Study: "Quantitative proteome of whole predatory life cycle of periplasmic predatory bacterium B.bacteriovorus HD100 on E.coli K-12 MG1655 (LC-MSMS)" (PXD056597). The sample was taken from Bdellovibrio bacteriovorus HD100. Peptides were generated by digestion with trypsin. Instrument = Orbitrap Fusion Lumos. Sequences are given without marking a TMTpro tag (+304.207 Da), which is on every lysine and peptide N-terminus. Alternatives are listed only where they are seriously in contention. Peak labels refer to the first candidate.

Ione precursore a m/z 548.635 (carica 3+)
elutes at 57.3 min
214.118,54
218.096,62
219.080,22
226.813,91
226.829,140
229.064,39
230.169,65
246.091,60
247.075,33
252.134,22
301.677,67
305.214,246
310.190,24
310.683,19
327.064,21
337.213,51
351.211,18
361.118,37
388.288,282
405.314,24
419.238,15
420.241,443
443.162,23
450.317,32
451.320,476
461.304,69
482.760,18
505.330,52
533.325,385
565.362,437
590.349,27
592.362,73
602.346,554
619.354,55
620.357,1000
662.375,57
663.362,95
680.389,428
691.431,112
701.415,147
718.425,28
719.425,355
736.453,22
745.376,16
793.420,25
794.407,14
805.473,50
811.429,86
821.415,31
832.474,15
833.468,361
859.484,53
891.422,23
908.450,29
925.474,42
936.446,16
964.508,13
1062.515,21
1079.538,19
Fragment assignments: 451.320: y1 +K, 565.362: y2 +N, 680.389: y3 +D, 811.429: y4 +M, 925.474: y5 +N, 420.241: b1 +D, 533.325: b2 +I, 620.357: b3 +S, 719.425: b4 +V, 833.468: b5 +N, 964.508: b6 +M, 1079.538: b7 +D, 662.375: y3-H2O, 663.362: y3-NH3, 793.420: y4-H2O, 794.407: y4-NH3, 908.450: y5-NH3, 602.346: b3-H2O, 701.415: b4-H2O, 1062.515: b7-NH3, 505.330: a2, 592.362: a3, 691.431: a4, 805.473: a5, 214.118: internal VN, 218.096: internal NM-CO, 219.080: internal MD-CO, 246.091: internal NM, 247.075: internal MD, 361.118: internal NMD, 305.214: tag ion
Candidate peptides:
#1 DISVNMDNK (confident)
PTMs: only the fixed ones
Intensity explained: 82%
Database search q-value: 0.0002
Species: Bdellovibrio bacteriovorus
Observed mass: 1642.883 Da
Order not shown by the fragments: none